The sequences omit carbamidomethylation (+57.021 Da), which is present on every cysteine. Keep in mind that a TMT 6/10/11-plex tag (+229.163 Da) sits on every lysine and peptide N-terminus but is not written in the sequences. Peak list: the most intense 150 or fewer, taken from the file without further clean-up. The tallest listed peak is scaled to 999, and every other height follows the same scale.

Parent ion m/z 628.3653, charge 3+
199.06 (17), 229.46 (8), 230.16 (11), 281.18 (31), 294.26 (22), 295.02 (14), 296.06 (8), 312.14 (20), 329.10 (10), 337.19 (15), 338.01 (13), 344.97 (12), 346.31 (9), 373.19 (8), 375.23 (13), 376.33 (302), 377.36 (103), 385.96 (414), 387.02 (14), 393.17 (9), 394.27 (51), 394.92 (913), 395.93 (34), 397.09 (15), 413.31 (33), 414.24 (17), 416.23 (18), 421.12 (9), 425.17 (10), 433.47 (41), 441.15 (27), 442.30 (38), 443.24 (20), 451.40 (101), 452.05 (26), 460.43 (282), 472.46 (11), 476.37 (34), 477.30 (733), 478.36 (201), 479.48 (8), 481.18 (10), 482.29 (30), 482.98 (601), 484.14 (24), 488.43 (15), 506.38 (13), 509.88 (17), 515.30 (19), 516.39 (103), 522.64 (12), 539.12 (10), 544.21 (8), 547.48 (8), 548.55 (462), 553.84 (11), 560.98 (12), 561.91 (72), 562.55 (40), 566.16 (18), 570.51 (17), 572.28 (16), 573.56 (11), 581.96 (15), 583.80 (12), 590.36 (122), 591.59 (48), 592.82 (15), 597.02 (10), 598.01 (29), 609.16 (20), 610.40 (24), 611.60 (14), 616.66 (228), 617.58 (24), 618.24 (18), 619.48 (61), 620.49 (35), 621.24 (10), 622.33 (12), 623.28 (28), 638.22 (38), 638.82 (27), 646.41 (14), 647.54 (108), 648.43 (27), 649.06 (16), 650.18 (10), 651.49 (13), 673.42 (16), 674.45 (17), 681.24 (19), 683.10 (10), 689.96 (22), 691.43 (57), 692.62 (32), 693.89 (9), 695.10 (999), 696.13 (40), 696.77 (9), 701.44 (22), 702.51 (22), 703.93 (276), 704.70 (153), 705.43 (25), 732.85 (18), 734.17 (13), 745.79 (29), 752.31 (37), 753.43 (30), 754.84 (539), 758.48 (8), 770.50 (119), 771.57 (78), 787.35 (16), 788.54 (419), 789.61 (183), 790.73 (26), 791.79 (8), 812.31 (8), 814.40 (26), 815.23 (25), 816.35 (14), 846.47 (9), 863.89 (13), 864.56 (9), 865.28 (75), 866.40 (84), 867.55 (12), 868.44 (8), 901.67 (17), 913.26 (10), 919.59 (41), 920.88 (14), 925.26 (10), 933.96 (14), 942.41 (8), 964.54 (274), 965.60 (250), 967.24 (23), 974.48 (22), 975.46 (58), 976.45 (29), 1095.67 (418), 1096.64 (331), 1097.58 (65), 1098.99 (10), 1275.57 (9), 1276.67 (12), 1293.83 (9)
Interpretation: YLMDLVMPTLTK (99%)
Calculated monoisotopic mass: 1882.0714 Da | Explained intensity: 66% | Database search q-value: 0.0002 | Source protein: Adenylate kinase 7 (PAPYR_3531, A0ABQ8UMS1) | Organism: Paratrimastix pyriformis | Order taken from the database: Y1-D4, L5-V6
Assigned peaks: 376.33 is y1; 377.36 is y1 M+1; 394.92 is y5^2; 451.40 is y6-18^2; 460.43 is y6^2; 477.30 is y2; 482.98 is b6^2; 548.55 is b7^2; 590.36 is y3; 647.54 is b9^2; 691.43 is y4; 692.62 is y4 M+1; 695.10 is b10-18^2; 703.93 is b10^2; 752.31 is b4; 754.84 is b11^2; 770.50 is y5-18; 788.54 is y5; 789.61 is y5 M+1; 919.59 is y6; 964.54 is b6; 1095.67 is b7; 1096.64 is b7 M+1

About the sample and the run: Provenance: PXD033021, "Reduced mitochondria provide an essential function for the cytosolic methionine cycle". Sampled organism(s): Paratrimastix pyriformis. Sample conditions: material: cells; tmt channels: differential centrifugation subcellular fractions (LOPIT). Digestion of the proteins employed trypsin. Recorded with CID fragmentation (instrument: Orbitrap Fusion). Expect fragment mass errors of up to 0.5 m/z.